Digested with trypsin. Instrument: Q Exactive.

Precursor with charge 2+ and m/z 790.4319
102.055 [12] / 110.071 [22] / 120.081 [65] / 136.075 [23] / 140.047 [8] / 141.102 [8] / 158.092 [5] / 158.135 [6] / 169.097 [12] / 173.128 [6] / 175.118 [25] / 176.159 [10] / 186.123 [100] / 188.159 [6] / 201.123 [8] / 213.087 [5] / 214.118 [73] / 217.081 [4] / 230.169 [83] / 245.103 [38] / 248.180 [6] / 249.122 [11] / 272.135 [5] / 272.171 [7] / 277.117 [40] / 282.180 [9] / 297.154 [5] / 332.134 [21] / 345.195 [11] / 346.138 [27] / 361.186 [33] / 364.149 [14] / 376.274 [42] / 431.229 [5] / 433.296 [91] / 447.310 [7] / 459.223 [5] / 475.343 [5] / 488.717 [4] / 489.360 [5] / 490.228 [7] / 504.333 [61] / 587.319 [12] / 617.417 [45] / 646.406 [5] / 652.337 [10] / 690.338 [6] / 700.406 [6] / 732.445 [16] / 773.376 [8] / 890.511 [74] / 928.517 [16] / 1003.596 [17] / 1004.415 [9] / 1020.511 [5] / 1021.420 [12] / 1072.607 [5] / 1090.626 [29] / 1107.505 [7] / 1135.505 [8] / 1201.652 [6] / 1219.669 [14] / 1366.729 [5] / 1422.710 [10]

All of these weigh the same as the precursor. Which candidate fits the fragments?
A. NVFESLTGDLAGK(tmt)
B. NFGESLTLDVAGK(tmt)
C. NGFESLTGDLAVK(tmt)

NVFESLTGDLAGK(tmt) (A). Ion matches (b and y): 14 for A, 3 for B and 2 for C.

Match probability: 99%
Identified fragments: 376.274 (y1), 433.296 (y2), 504.333 (y3), 617.417 (y4), 732.445 (y5), 890.511 (y7), 1003.596 (y8), 1090.626 (y9), 1219.669 (y10), 1366.729 (y11), 214.118 (b2), 361.186 (b3), 490.228 (b4), 690.338 (b6), 1072.607 (y9-H2O), 1201.652 (y10-H2O), 773.376 (b7-H2O), 186.123 (a2), 173.128 (internal SL-CO), 201.123 (internal SL), 217.081 (internal ES), 249.122 (internal FE-CO), 277.117 (internal FE), 346.138 (internal FES-H2O), 364.149 (internal FES), 102.055 (immonium E), 120.081 (immonium F), 230.169 (cleaved tag)